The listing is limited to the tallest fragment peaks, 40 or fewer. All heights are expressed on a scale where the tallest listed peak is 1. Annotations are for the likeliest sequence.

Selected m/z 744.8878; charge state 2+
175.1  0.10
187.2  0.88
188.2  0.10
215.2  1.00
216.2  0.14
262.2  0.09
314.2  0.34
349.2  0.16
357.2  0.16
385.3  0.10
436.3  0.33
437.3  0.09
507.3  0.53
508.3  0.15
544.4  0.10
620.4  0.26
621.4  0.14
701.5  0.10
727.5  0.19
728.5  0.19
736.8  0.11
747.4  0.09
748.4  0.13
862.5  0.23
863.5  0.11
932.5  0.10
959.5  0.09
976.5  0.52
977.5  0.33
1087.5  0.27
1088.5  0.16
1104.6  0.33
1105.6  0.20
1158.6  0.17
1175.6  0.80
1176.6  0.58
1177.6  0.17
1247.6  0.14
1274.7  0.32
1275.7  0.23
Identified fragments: y_2+ = 262.2, y_3+ = 349.2, y_4+ = 436.3, y_5+ = 507.3, y_6+ = 620.4, y_7+ = 748.4, y_8+ = 862.5, y_9+ = 976.5, y_10+ = 1104.6, y_11+ = 1175.6, y_12+ = 1274.7, b_2+ = 215.2, b_3+ = 314.2, b_4+ = 385.3, y_9-NH3+ = 959.5, y_10-NH3+ = 1087.5, y_11-NH3+ = 1158.6, a_2+ = 187.2, y_4+ isotope = 437.3, y_5+ isotope = 508.3, y_6+ isotope = 621.4, y_8+ isotope = 863.5, y_9+ isotope = 977.5, y_10-NH3+ isotope = 1088.5, y_10+ isotope = 1105.6, y_11+ isotope = 1176.6, y_12+ isotope = 1275.7
Assignment: TLVAQNNQIASSDK
Confidence: 0.99
PTMs: none | Calculated mass: 1487.7580 Da | Precursor mass error: +2.1 ppm | Bond coverage: 11 of 13 | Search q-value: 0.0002 | Neutral mass: 1487.761 Da | Residues whose order the peaks leave open: T1-L2, D13-K14

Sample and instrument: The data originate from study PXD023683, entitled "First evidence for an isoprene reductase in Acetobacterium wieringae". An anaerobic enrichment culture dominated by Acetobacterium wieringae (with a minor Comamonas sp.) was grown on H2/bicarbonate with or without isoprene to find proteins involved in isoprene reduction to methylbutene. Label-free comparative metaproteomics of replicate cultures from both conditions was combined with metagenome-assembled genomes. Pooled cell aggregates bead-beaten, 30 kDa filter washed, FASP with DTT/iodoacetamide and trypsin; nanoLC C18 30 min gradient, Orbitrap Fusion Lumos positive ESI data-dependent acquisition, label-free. Sample conditions: organism: enrichment culture (Acetobacterium wieringae and Comamonas sp.); material: cells; medium: H2/bicarbonate minimal medium; treatment: no isoprene; time: 10 days. Proteins were cut into peptides with trypsin. Tandem mass spectra were obtained on Orbitrap Fusion Lumos by means of HCD fragmentation. Fragment tolerance: 0.5 m/z.